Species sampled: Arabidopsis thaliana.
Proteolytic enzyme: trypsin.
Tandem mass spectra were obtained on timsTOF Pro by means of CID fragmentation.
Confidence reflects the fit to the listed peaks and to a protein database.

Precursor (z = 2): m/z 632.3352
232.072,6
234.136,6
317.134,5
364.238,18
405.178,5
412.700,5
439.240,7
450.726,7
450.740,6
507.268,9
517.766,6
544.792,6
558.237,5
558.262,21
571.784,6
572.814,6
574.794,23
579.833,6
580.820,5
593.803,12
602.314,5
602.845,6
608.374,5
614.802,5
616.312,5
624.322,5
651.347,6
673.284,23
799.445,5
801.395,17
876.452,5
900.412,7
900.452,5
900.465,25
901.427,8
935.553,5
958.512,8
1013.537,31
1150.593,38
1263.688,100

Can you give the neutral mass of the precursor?
Evaluating 2 × (m/z − 1.00728) gives 1262.656 Da.

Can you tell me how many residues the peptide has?
Residue count: 10.

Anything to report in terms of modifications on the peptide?
Nope.

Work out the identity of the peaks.
364.238 [b3], 450.726 [y7^2], 507.268 [y8^2], 558.237 [y4], 673.284 [y5], 900.452 [y7], 958.512 [b8], 1013.537 [y8], 1150.593 [y9]

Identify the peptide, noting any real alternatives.
IHIVKDHDMR
Estimated probability: 99%